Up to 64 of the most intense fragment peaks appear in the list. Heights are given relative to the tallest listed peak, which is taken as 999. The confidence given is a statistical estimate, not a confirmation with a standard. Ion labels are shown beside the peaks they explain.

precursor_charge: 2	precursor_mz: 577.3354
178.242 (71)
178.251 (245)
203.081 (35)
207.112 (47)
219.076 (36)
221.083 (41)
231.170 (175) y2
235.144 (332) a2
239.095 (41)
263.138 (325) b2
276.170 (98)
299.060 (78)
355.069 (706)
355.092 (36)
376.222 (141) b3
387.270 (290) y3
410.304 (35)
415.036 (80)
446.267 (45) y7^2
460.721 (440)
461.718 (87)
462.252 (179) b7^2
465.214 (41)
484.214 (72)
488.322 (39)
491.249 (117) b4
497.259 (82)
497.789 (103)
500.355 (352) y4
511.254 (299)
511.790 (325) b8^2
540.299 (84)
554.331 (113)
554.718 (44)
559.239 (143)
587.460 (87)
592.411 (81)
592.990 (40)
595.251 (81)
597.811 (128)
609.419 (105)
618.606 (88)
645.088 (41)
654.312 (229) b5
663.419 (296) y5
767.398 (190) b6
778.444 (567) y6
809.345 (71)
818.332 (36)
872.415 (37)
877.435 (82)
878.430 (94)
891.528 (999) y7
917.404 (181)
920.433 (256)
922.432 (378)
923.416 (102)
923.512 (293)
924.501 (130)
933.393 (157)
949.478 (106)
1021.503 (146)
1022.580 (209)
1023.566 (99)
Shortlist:
1) VYLDYIRVI: secure, 99%
Monoisotopic mass: 1152.6543 Da
Error: +1.7 ppm
Explained intensity: 43%
Cleavages seen: 7 of 8
Residues the ladder does not order: V1-Y2

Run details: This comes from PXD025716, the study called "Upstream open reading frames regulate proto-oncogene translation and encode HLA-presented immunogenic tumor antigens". The analysed material came from Homo sapiens. Conditions of this sample: material: CD34-enriched hematopoietic progenitor cells from mobilized blood; clinical group: benign (no hematological malignancy); extract: HLA class I peptides (W6/32 immunoaffinity); method: nano-LC-MS/MS, Orbitrap Fusion Lumos, CID, positive. Enzyme field: none; sample not digested. Note that fragmentation was by CID.